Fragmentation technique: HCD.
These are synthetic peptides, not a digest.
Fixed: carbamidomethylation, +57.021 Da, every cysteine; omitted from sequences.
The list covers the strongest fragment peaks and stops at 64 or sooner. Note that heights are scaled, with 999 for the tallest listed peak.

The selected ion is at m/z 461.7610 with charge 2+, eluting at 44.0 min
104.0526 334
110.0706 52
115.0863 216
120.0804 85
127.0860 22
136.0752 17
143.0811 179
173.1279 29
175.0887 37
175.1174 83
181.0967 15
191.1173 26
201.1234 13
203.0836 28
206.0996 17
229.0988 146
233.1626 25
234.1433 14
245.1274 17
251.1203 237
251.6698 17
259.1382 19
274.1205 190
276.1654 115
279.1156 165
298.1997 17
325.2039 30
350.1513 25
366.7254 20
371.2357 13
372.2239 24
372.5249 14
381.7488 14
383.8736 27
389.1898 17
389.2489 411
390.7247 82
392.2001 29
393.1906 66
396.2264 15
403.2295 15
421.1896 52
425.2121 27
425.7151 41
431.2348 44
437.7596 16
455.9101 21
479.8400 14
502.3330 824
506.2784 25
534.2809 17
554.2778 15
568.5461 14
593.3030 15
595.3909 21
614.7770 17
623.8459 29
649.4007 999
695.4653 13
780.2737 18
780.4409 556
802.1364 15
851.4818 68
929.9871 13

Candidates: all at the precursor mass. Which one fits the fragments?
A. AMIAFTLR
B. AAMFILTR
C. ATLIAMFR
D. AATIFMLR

B.

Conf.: 99%
Annotated peaks: 104.05 (M immonium); 115.09 (a2+); 120.08 (F immonium); 143.08 (b2+); 175.09 (int(AM-CO)); 175.12 (y1+); 203.08 (int(AM)); 251.12 (int(MF-CO)); 251.67 (y4++); 259.14 (y2-NH3+); 274.12 (b3+); 276.17 (y2+); 279.12 (int(MF)); 325.20 (y5++); 350.15 (int(AMF)); 371.24 (y3-H2O+); 372.22 (y3-NH3+); 389.25 (y3+); 390.72 (y6++); 392.20 (int(MFI)); 421.19 (b4+); 502.33 (y4+); 649.40 (y5+); 780.44 (y6+); 851.48 (y7+)